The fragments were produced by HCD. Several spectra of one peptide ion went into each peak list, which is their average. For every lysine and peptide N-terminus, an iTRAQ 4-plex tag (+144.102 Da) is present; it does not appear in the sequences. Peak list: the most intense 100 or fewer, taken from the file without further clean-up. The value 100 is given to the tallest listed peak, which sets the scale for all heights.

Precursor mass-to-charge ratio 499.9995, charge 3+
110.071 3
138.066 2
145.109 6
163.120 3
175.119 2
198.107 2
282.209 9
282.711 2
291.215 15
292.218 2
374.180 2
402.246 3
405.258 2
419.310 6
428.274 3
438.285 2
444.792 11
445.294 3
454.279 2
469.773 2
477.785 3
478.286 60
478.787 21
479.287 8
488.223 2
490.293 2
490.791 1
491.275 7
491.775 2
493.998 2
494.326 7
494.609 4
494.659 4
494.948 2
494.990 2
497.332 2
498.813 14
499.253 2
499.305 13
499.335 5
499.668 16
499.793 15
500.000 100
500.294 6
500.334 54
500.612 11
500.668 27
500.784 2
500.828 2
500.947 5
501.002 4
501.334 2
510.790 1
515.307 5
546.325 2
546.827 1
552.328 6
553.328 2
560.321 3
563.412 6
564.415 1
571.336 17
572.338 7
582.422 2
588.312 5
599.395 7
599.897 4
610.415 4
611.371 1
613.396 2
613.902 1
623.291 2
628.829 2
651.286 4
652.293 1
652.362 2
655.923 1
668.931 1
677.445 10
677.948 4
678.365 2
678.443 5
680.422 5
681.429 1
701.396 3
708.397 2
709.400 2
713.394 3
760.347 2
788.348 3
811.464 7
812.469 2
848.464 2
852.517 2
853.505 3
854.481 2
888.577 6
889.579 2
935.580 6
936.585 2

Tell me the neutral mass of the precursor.
Evaluating 3 × (m/z − 1.00728) gives 1496.977 Da.

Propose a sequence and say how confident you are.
{"RPVIPIDKK": "near certain"}

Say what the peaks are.
145.109 intact tag | 282.209 y2++ | 282.711 y2++ isotope | 291.215 y1 | 292.218 y1 isotope | 444.792 y5++ | 445.294 y5++ isotope | 493.998 prec-H2O+++ | 494.326 prec-NH3+++ | 494.659 prec-NH3+++ isotope | 494.990 prec-NH3+++ 2nd isotope | 497.332 b3 | 500.000 prec+++ | 500.334 prec+++ isotope | 500.668 prec+++ 2nd isotope | 563.412 y2 | 564.415 y2 isotope | 582.422 a4 | 599.395 y8++ | 599.897 y8++ isotope | 610.415 b4 | 888.577 y5 | 889.579 y5 isotope | 935.580 b7 | 936.585 b7 isotope

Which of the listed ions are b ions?
b3, b4 and b7.